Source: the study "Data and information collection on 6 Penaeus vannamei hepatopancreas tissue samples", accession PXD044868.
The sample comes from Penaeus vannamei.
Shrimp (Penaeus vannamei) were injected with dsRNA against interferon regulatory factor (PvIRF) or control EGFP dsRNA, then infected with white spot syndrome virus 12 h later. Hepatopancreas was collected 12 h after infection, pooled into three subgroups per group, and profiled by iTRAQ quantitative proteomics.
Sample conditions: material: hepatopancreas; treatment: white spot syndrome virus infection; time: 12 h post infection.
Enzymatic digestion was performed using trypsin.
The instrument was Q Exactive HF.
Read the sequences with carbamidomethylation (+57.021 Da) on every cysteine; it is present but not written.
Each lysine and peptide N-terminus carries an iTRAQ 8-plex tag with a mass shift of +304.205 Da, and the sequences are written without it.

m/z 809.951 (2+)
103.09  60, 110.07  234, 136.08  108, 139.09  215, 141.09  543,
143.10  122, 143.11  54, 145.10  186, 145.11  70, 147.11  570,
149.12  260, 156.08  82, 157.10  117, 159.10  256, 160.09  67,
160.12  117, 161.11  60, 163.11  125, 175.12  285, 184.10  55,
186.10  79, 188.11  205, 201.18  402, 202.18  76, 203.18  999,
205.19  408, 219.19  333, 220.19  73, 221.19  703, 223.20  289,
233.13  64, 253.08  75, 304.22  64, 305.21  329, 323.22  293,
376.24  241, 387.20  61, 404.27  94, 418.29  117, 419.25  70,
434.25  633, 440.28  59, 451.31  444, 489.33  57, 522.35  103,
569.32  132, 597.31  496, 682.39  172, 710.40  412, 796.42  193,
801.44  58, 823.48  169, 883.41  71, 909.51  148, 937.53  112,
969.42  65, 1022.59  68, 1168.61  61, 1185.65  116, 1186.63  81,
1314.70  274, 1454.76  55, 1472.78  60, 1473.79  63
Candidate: EYIINCAK [very strong]
Mods: only the fixed ones | Monoisotopic mass: 1617.9010 Da | Explained intensity: 27% | Bond coverage: 7 of 7 | Protein match: Cathepsin D-like protein (C7M84_021052, A0A423SAG9) | Peptide ends: one end was not made by the enzyme | Stretches of unproven order: none
Matched peaks:
136.08	imm Y
434.25	b_1
451.31	y_1
522.35	y_2
569.32	a_2
597.31	b_2
682.39	y_3
710.40	b_3
796.42	y_4
801.44	prec-NH3++
823.48	b_4
909.51	y_5
937.53	b_5
1022.59	y_6
1168.61	b_7
1185.65	y_7